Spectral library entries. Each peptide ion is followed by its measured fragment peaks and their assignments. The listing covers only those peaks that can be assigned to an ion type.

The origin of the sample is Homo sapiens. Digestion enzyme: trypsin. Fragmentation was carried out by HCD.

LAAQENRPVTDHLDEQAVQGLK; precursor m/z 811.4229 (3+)
185.129 Th, 49 <b2>
256.167 Th, 21 <b3>
317.220 Th, 36 <y3>
428.254 Th, 16 <y4-NH3>
445.279 Th, 27 <y4>
615.385 Th, 18 <y6>
619.332 Th, 25 <y11^2>
666.838 Th, 60 <b12^2>
723.383 Th, 25 <b13^2>
743.441 Th, 16 <y7>
750.053 Th, 28 <y20^3>
773.727 Th, 26 <y21^3>
780.891 Th, 37 <b14^2>
805.429 Th, 24 <precursor-H2O^3>
805.751 Th, 45 <precursor-NH3^3>
845.414 Th, 21 <b15^2>
872.492 Th, 34 <y8>
909.447 Th, 39 <b16^2>
944.963 Th, 61 <b17^2>
987.512 Th, 100 <y9>
994.498 Th, 32 <b18^2>
1025.029 Th, 16 <y18^2>
1087.042 Th, 20 <b20^2>
1087.542 Th, 30 <b20^2 13C>
1089.049 Th, 17 <y19^2>
1100.597 Th, 50 <y10>
1124.558 Th, 55 <y20^2>
1195.609 Th, 83 <b11>
Probability correct: 99%

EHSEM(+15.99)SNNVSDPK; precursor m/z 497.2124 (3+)
110.072 Th, 5 <imm. H>
129.103 Th, 17 <y1-H2O>
130.087 Th, 5 <y1-NH3>
147.113 Th, 14 <y1>
184.072 Th, 3 <internal SN-H2O>
202.083 Th, 3 <internal SN>
226.155 Th, 14 <y2-H2O>
244.166 Th, 100 <y2>
249.099 Th, 10 <b2-H2O>
267.110 Th, 10 <b2>
306.609 Th, 6 <b5-H2O^2>
336.131 Th, 6 <b3-H2O>
446.225 Th, 17 <y4>
464.664 Th, 3 <b8-NH3^2>
465.173 Th, 9 <b4-H2O>
483.182 Th, 7 <b4>
545.295 Th, 8 <y5>
566.221 Th, 6 <b10^2>
612.209 Th, 6 <b5-H2O>
630.219 Th, 7 <b5>
659.337 Th, 8 <y6>
699.236 Th, 4 <b6-H2O>
813.282 Th, 3 <b7-H2O>
927.333 Th, 3 <b8-H2O>
928.312 Th, 3 <b8-NH3>
945.338 Th, 5 <b8>
Probability correct: 99%

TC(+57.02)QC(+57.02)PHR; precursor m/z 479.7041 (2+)
70.066 Th, 100 <imm. P>
74.061 Th, 42 <a1>
84.045 Th, 48 <imm. Q-NH3>
101.072 Th, 94 <imm. Q>
110.072 Th, 45 <imm. H>
112.087 Th, 51 <imm. R-NH3>
175.119 Th, 85 <y1>
262.087 Th, 36 <b2>
409.232 Th, 52 <y3>
569.260 Th, 43 <y4>
697.320 Th, 49 <y5>
Probability correct: 95%